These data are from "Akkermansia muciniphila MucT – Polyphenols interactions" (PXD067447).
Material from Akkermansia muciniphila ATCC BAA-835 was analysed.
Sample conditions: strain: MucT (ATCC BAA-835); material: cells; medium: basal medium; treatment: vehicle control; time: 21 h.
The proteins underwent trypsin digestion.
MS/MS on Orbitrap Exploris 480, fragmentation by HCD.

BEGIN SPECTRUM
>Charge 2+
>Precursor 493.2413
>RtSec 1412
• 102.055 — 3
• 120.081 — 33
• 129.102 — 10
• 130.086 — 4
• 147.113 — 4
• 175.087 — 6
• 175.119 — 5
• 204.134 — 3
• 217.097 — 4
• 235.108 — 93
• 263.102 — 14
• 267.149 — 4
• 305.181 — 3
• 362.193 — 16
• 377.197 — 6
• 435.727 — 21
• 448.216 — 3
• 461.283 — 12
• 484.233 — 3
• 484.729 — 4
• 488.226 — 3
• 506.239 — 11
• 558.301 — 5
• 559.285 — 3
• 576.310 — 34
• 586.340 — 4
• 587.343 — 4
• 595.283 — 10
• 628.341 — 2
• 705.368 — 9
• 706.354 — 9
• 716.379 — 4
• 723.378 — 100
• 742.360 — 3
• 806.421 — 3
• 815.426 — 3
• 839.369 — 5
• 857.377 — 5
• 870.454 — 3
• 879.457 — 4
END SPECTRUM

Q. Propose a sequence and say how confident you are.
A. DFFDRTGK
Confidence: 99%

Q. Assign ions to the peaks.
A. 120.081 -> imm F; 129.102 -> y1-H2O+; 130.086 -> y1-NH3+; 147.113 -> y1+; 204.134 -> y2+; 235.108 -> a2+; 263.102 -> b2+; 305.181 -> y3+; 362.193 -> y6++; 435.727 -> y7++; 461.283 -> y4+; 484.233 -> precursor-H2O++; 484.729 -> precursor-NH3++; 558.301 -> y5-H2O+; 559.285 -> y5-NH3+; 576.310 -> y5+; 705.368 -> y6-H2O+; 706.354 -> y6-NH3+; 723.378 -> y6+; 839.369 -> b7+; 870.454 -> y7+